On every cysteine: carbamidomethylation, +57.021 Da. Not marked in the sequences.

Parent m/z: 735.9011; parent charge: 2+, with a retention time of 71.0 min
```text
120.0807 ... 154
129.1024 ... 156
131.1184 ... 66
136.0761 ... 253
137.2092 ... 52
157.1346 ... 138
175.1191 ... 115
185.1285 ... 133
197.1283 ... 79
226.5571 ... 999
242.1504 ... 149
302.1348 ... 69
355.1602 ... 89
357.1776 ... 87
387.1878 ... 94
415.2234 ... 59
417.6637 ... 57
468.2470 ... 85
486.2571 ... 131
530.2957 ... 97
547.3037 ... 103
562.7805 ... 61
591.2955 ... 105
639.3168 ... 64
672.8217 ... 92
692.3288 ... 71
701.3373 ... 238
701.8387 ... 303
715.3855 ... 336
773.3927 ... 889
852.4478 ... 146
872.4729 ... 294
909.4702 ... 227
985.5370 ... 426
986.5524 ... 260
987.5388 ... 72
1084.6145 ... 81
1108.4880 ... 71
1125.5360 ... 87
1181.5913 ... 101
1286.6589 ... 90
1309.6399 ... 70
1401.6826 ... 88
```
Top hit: IADSVLVPEFQPR, 99%
Error: -0.1 ppm
From protein: Ubiquitin-activating enzyme E1 1 (FOMPIDRAFT_1022284, S8EFE0)
Observed mass: 1469.788 Da
Order not fixed by the main ion series: I1-A2, D3-S4, P8-E9, F10-P12
Identified fragments:
```text
120.0807 ... 154 [imm F]
129.1024 ... 156 [?]
131.1184 ... 66 [?]
136.0761 ... 253 [?]
137.2092 ... 52 [?]
157.1346 ... 138 [a2]
175.1191 ... 115 [y1]
185.1285 ... 133 [b2]
197.1283 ... 79 [?]
226.5571 ... 999 [?]
242.1504 ... 149 [?]
302.1348 ... 69 [internal-DSV]
355.1602 ... 89 [?]
357.1776 ... 87 [?]
387.1878 ... 94 [b4]
415.2234 ... 59 [?]
417.6637 ... 57 [?]
468.2470 ... 85 [b5-18]
486.2571 ... 131 [b5]
530.2957 ... 97 [?]
547.3037 ... 103 [y4]
562.7805 ... 61 [?]
591.2955 ... 105 [?]
639.3168 ... 64 [?]
672.8217 ... 92 [?]
692.3288 ... 71 [?]
701.3373 ... 238 [?]
701.8387 ... 303 [?]
715.3855 ... 336 [?]
773.3927 ... 889 [y6]
852.4478 ... 146 [?]
872.4729 ... 294 [y7]
909.4702 ... 227 [?]
985.5370 ... 426 [y8]
986.5524 ... 260 [?]
987.5388 ... 72 [?]
1084.6145 ... 81 [y9]
1108.4880 ... 71 [?]
1125.5360 ... 87 [?]
1181.5913 ... 101 [?]
1286.6589 ... 90 [y11]
1309.6399 ... 70 [?]
1401.6826 ... 88 [?]
```

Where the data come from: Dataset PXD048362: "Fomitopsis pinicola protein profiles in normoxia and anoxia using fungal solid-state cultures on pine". Sample from Fomitopsis pinicola. Proteins were digested with trypsin. For these measurements the instrument was Orbitrap Exploris 480.